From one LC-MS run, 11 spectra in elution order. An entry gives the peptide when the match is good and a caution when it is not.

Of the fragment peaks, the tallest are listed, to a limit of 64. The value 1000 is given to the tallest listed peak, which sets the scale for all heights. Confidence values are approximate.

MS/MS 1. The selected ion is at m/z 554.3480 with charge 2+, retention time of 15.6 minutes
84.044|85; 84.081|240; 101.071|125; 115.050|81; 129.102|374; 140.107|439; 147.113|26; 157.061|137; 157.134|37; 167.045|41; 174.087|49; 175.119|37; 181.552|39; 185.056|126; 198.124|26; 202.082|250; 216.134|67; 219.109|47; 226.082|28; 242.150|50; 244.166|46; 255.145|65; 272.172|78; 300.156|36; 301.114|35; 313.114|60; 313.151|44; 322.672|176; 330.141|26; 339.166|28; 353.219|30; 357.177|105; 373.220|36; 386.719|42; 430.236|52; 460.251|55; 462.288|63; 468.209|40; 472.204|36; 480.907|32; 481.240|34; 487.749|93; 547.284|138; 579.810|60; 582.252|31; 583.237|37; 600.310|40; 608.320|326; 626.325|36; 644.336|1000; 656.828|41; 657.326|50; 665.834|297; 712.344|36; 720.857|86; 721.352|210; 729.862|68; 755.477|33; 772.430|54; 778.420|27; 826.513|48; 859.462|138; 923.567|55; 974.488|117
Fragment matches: [(84.081, "immonium K-17"), (129.102, "y1-18"), (147.113, "y1"), (157.134, "a1"), (244.166, "y2"), (353.219, "b3"), (462.288, "y9^2+"), (755.477, "y7"), (826.513, "y8"), (923.567, "y9")]
Assignment: K(+56.03)PAGAAK(+56.03)KPK
Confidence: 20%
Could also be: K(+56.03)PAGAAKK(+56.03)PK, 15%; none of these, 65%
These differ only in where the modification sits.

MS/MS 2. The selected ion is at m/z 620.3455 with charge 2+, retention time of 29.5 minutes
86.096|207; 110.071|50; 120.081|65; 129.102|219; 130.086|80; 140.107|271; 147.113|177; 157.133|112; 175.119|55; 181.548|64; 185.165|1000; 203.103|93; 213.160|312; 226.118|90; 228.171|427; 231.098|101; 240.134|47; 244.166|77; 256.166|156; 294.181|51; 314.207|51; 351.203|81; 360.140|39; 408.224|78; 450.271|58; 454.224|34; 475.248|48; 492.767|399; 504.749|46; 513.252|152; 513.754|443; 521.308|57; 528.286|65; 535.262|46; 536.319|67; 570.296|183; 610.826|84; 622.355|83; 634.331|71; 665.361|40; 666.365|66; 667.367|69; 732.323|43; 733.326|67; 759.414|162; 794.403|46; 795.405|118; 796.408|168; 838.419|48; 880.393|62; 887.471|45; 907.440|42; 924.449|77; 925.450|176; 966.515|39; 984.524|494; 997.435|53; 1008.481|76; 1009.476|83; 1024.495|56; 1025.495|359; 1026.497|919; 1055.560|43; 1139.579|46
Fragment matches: [(110.071, "immonium H"), (120.081, "immonium F"), (129.102, "y1-18"), (130.086, "y1-17"), (147.113, "y1"), (157.133, "a1"), (228.171, "a2"), (256.166, "b2"), (294.181, "y2"), (351.203, "y3"), (450.271, "y4"), (492.767, "y9^2+"), (521.308, "y5"), (528.286, "y10^2+"), (535.262, "internal PQHTA"), (622.355, "y6"), (634.331, "internal PQHTAV"), (759.414, "y7"), (887.471, "y8"), (966.515, "y9-18"), (984.524, "y9"), (1055.560, "y10")]
Assignment: K(+56.03)APQHTAVGFK
Confidence: 90%
Could also be: n/a
Elemental formula: C57H90N16O15; Mass error: -0.6 ppm; Share of listed intensity explained: 33%; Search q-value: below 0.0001; From protein: 26S proteasome non-ATPase regulatory subunit 3 (PSMD3, O43242)

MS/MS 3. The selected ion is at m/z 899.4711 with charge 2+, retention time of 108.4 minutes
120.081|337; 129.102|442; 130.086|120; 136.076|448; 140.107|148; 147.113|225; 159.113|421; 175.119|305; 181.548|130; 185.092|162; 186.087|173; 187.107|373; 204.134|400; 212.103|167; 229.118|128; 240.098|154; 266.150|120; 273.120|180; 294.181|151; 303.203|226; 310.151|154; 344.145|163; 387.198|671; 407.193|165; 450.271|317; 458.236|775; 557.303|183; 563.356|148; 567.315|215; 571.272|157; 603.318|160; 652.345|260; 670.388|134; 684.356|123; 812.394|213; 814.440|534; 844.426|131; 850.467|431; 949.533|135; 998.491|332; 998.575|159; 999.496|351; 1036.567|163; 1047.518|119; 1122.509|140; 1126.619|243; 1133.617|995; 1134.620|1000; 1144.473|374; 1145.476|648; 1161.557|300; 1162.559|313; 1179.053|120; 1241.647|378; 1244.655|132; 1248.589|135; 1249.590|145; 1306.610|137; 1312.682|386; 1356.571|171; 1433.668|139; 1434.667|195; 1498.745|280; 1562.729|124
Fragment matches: [(159.113, "a2"), (175.119, "y1"), (187.107, "b2"), (273.120, "y2-17"), (387.198, "y3"), (458.236, "y4"), (670.388, "y6"), (814.440, "y8"), (1126.619, "y10"), (1241.647, "b12"), (1312.682, "y12"), (1498.745, "y14")]
Assignment: SVLGEADQK(+56.03)GSLVAPDR
Confidence: 90%
Could also be: n/a
Elemental formula: C76H128N22O28; Mass error: +0.4 ppm; Share of listed intensity explained: 27%; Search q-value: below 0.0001; From protein: Alanine--tRNA ligase, cytoplasmic (AARS1, P49588)

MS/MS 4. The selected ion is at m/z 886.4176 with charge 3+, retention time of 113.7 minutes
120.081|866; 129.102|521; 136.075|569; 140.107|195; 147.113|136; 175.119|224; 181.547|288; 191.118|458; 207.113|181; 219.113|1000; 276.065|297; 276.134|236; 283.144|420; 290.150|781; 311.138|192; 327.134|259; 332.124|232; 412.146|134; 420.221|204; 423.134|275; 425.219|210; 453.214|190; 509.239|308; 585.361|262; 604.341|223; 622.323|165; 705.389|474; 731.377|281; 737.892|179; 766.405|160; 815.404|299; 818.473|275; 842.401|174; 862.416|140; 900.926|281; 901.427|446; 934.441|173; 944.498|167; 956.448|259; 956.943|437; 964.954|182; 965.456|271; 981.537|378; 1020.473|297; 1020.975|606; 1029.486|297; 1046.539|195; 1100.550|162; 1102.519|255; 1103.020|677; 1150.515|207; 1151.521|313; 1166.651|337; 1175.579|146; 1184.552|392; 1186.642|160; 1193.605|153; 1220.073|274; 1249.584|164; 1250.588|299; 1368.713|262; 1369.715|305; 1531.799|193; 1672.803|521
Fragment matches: [(120.081, "immonium F"), (136.075, "immonium Y"), (175.119, "y1"), (191.118, "a2"), (219.113, "b2"), (276.134, "internal FQ"), (283.144, "internal YF-28"), (290.150, "b3"), (311.138, "internal YF"), (420.221, "y4"), (425.219, "a4"), (453.214, "b4"), (815.404, "y14^2+"), (901.427, "y16^2+"), (956.448, "y17-18^2+"), (956.943, "y17-17^2+"), (965.456, "y17^2+"), (1020.473, "y18-18^2+"), (1020.975, "y18-17^2+"), (1029.486, "y18^2+"), (1103.020, "y19^2+"), (1184.552, "y20^2+"), (1220.073, "y21^2+"), (1369.715, "y12")]
Assignment: FAAYFQQGDMESNGK(+58.01)YITKSGTR
Confidence: 20%
Could also be: FAAYFQQGDMESNGKYITK(+58.01)SGTR, 20%; none of these, 60%
These differ only in where the modification sits.

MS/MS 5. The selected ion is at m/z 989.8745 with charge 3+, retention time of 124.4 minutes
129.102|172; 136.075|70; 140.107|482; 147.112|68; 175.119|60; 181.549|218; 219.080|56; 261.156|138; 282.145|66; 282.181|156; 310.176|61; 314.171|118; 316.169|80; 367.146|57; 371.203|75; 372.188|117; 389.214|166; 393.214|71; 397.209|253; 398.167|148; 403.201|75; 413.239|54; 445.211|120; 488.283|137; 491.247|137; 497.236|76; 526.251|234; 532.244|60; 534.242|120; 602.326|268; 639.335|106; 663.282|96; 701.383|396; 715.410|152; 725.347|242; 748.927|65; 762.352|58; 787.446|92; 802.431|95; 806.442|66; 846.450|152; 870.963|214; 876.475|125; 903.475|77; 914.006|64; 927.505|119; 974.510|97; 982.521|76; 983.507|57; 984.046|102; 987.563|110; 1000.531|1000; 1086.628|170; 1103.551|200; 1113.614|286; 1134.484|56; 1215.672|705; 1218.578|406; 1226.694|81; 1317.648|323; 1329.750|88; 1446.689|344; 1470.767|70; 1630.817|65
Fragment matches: [(129.102, "y1-18"), (147.112, "y1"), (282.181, "internal PK(+56.03)"), (397.209, "internal PK(+56.03)D"), (413.239, "internal LPTT"), (491.247, "y4"), (526.251, "internal EPK(+56.03)D"), (639.335, "internal PK(+56.03)DEI"), (701.383, "y6"), (748.927, "b13^2+"), (787.446, "b7"), (802.431, "y7"), (806.442, "b14^2+"), (870.963, "b15^2+"), (876.475, "y15^2+"), (903.475, "y8"), (927.505, "b16^2+"), (982.521, "y9-18"), (983.507, "y9-17"), (984.046, "b17^2+"), (987.563, "b9"), (1000.531, "y9"), (1086.628, "b10"), (1113.614, "y10"), (1215.672, "b11"), (1226.694, "y11"), (1470.767, "y13")]
Assignment: KPLPDHVSIVEPK(+56.03)DEILPTTPISEQK picked at isotope +1
Confidence: 90%
Could also be: n/a
Elemental formula: C134H220N32O43; Share of listed intensity explained: 50%; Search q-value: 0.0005; From protein: Small ribosomal subunit protein uS3 (RPS3, P23396)

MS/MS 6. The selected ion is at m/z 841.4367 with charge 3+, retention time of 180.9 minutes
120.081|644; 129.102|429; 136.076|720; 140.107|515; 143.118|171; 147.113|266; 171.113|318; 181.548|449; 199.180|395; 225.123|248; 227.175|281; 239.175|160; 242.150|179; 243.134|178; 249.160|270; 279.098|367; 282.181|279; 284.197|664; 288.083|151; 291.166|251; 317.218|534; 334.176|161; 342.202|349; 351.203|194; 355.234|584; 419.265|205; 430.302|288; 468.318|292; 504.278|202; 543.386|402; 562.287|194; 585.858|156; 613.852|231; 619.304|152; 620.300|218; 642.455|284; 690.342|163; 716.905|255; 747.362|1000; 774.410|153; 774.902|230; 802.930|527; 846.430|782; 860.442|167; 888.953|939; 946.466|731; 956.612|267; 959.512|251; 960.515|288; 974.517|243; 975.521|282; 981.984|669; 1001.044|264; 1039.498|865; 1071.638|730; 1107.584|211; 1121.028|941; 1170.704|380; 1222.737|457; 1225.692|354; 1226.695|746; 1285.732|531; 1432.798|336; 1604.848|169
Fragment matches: [(120.081, "immonium F"), (129.102, "y1-18"), (136.076, "immonium Y"), (147.113, "y1"), (199.180, "a2"), (227.175, "b2"), (291.166, "y3"), (342.202, "internal LLD"), (355.234, "b3"), (468.318, "b4"), (504.278, "y5"), (619.304, "y6"), (690.342, "y7"), (747.362, "y8"), (774.902, "y14^2+"), (846.430, "y9"), (959.512, "y10"), (960.515, "y10 13C"), (974.517, "b8"), (975.521, "b8 13C")]
Assignment: IIQLLDDYPK(+57.02)C(+57.02)FIVGADNVGSK
Confidence: 70%
Could also be: none of these, 30%

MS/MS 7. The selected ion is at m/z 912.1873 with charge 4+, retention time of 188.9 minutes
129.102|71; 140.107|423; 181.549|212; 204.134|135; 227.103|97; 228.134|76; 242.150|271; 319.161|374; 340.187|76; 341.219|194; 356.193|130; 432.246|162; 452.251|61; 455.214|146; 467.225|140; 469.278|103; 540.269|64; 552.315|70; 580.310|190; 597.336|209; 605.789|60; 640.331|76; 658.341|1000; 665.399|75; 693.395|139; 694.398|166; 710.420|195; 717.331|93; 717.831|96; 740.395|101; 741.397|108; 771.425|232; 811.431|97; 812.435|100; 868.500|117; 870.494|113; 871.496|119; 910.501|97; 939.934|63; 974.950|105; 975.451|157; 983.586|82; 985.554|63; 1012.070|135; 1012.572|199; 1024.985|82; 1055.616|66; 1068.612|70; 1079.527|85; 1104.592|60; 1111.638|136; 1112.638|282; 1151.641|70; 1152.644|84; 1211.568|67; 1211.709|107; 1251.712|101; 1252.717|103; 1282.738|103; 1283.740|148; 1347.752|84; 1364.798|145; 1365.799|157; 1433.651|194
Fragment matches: [(129.102, "y1-18"), (540.269, "b9^2+"), (605.789, "b10^2+"), (717.331, "y13^2+"), (717.831, "y13^2+ 13C"), (974.950, "y17^2+"), (975.451, "y17^2+ 13C"), (1079.527, "b9"), (1433.651, "y13")]
Assignment: DVMQNHLLQMLC(+57.02)LVAMEK(+56.03)PASTNSDDVRDEK picked at isotope +2
Confidence: 40%
Could also be: none of these, 60%

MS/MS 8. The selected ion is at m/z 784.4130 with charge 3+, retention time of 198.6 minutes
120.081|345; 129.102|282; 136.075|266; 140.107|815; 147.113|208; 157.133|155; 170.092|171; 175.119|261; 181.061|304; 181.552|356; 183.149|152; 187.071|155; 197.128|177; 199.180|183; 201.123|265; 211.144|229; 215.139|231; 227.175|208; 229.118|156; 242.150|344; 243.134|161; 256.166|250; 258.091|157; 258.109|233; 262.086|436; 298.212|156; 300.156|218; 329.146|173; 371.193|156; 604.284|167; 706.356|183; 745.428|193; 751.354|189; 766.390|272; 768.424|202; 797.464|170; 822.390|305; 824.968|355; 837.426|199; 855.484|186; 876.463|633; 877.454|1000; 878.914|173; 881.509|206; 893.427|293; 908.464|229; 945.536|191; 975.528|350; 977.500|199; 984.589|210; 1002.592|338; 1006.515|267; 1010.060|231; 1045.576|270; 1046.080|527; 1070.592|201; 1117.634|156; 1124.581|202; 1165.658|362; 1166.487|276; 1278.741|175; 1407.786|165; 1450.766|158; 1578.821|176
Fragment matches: [(129.102, "y1-18"), (136.075, "immonium Y"), (147.113, "y1"), (262.086, "b2"), (329.146, "internal AEQ"), (371.193, "internal EQI"), (768.424, "y12^2+"), (824.968, "y13^2+"), (881.509, "y14^2+"), (945.536, "y15^2+"), (984.589, "y8-18"), (1002.592, "y8"), (1010.060, "y16^2+"), (1045.576, "y17^2+"), (1046.080, "y17^2+ 13C"), (1165.658, "y9"), (1278.741, "y10"), (1407.786, "y11")]
Assignment: NM(+15.99)AEQIIQEIYSQIQSK(+56.03)KK
Confidence: 60%
Could also be: NM(+15.99)AEQIIQEIYSQIQSKK(+56.03)K, 20%; NM(+15.99)AEQIIQEIYSQIQSKKK(+56.03), 5%
These differ only in where the modification sits.
From protein: Transketolase (TKT, P29401)

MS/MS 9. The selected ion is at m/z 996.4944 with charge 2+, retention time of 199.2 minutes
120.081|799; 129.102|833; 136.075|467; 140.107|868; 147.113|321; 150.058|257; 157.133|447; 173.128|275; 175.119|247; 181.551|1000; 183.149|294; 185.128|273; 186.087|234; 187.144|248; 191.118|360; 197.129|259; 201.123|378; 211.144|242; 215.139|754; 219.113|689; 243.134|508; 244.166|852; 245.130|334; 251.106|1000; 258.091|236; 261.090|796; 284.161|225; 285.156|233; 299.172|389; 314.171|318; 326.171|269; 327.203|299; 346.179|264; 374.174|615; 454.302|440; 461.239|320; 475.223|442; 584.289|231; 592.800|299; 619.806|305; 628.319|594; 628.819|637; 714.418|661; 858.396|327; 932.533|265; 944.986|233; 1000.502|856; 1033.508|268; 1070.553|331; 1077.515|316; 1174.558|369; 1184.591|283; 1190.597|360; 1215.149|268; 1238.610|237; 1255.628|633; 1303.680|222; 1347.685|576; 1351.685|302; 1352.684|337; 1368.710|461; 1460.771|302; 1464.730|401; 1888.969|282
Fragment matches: [(150.058, "y1"), (157.133, "a2"), (185.128, "b2"), (251.106, "y2"), (285.156, "internal VNA"), (299.172, "internal NAI"), (327.203, "internal IVN"), (346.179, "y3-18"), (374.174, "internal IME"), (475.223, "y4-18"), (584.289, "b11-17^2+"), (592.800, "b11^2+"), (619.806, "b12-17^2+"), (628.319, "b12^2+"), (628.819, "b12^2+ 13C"), (858.396, "b8"), (1070.553, "b10"), (1184.591, "b11"), (1238.610, "b12-17"), (1255.628, "b12"), (1351.685, "b13-17"), (1352.684, "b13-17 13C"), (1368.710, "b13")]
Assignment: ALKN(+0.98)NSNDIVNAIMELTM
Confidence: 40%
Could also be: ALKNN(+0.98)SNDIVNAIMELTM, 25%; ALKNNSN(+0.98)DIVNAIMELTM, 25%
These differ only in where the modification sits.
From protein: Nascent polypeptide-associated complex subunit alpha (NACA, Q13765)

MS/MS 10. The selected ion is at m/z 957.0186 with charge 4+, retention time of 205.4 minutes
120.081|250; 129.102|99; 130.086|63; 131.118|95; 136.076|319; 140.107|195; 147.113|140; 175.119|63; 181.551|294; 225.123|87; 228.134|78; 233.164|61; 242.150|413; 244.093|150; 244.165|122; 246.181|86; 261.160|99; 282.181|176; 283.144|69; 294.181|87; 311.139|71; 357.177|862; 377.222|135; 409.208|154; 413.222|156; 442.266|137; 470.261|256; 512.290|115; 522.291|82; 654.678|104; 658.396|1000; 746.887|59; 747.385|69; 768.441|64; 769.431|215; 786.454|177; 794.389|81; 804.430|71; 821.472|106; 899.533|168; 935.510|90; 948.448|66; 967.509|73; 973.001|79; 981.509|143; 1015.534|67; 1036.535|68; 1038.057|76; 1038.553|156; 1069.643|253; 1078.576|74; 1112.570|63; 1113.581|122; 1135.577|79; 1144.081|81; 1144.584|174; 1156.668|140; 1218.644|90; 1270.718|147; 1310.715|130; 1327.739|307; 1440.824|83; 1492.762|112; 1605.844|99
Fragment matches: [(120.081, "immonium F"), (129.102, "y1-18"), (130.086, "y1-17"), (136.076, "immonium Y"), (147.113, "y1"), (225.123, "b2-17"), (233.164, "internal FL-28"), (242.150, "b2"), (244.093, "internal QD"), (246.181, "y2"), (261.160, "internal FL"), (282.181, "internal PK(+56.03)"), (283.144, "internal YF-28"), (294.181, "internal PPV"), (311.139, "internal YF"), (357.177, "b3"), (377.222, "y3"), (409.208, "internal PPVD"), (413.222, "internal PK(+56.03)M"), (442.266, "a4"), (470.261, "b4"), (512.290, "internal PK(+56.03)MV"), (522.291, "internal PPVDL"), (658.396, "y5"), (769.431, "y6-17"), (786.454, "y6"), (899.533, "y7"), (973.001, "b18-17^2+"), (981.509, "b18^2+"), (1038.057, "b19^2+"), (1038.553, "b19^2+ 13C"), (1069.643, "y9"), (1078.576, "b10"), (1156.668, "y10"), (1270.718, "y11"), (1310.715, "y12-17"), (1327.739, "y12"), (1440.824, "y13")]
Assignment: IQDLPPVDLSLVNKDENAIYFLGNSLGLQPK(+56.03)MVK
Confidence: 90%
Could also be: n/a
Elemental formula: C174H282N42O52S; Mass error: +0.5 ppm; Share of listed intensity explained: 74%; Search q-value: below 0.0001; From protein: Kynureninase (KYNU, Q16719)

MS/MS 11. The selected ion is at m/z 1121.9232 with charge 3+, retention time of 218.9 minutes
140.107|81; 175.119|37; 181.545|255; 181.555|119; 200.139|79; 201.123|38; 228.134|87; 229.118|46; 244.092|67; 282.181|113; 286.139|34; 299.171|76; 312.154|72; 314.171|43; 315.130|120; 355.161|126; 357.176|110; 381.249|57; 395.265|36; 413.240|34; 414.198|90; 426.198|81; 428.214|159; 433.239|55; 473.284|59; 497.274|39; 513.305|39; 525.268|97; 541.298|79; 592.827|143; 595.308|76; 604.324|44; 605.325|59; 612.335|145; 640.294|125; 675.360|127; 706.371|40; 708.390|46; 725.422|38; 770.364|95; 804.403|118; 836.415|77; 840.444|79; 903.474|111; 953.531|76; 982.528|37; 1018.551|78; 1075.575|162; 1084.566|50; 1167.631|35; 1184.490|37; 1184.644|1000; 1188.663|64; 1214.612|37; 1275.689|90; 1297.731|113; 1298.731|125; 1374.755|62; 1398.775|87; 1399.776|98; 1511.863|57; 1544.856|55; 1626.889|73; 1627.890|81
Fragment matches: [(175.119, "y1"), (200.139, "a2"), (201.123, "internal LD-28"), (228.134, "b2"), (229.118, "internal LD"), (282.181, "internal PK(+56.03)"), (286.139, "internal AVD"), (299.171, "internal NK(+56.03)"), (314.171, "internal LEA"), (355.161, "internal PEQ"), (357.176, "b3"), (381.249, "internal PK(+56.03)V"), (395.265, "internal LPK(+56.03)"), (413.240, "internal K(+56.03)VE"), (414.198, "internal QAVD"), (426.198, "internal PEQA"), (428.214, "b4"), (473.284, "y3"), (513.305, "a5"), (525.268, "internal PEQAV"), (541.298, "b5"), (592.827, "y9^2+"), (595.308, "b6-17"), (604.324, "y4"), (612.335, "b6"), (640.294, "internal PEQAVD"), (675.360, "y5"), (708.390, "b7-17"), (725.422, "b7"), (804.403, "y6"), (840.444, "b8"), (903.474, "y7"), (953.531, "b9"), (1018.551, "y17-18^2+"), (1084.566, "b10"), (1184.644, "y9"), (1297.731, "y10"), (1298.731, "y10 13C"), (1398.775, "y11"), (1399.776, "y11 13C"), (1511.863, "y12"), (1626.889, "y13"), (1627.890, "y13 13C")]
Assignment: NLEALALDLMEPEQAVDLTLPK(+56.03)VEAMNK(+56.03)R
Confidence: 90%
Could also be: n/a
Elemental formula: C147H247N37O48S2; Mass error: +0.4 ppm; Share of listed intensity explained: 73%; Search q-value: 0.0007; From protein: X-ray repair cross-complementing protein 6 (XRCC6, P12956)

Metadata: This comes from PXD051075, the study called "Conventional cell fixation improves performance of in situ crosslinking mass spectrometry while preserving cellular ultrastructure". Species listed for the study: Escherichia coli and Homo sapiens. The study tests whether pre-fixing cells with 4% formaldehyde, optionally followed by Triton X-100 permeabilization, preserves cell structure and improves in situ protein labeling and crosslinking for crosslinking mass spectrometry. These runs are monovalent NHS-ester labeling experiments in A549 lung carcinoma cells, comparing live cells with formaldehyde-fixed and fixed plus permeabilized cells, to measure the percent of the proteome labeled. Sample conditions: strain: A549; material: cells; treatment: no fixation; dose: 1 mM labeling reagent; time: 30 min labeling; medium: Ham's F-12K with 10% FBS. The proteins were cleaved with trypsin. Fragmentation was carried out by HCD, with Orbitrap Eclipse as the instrument.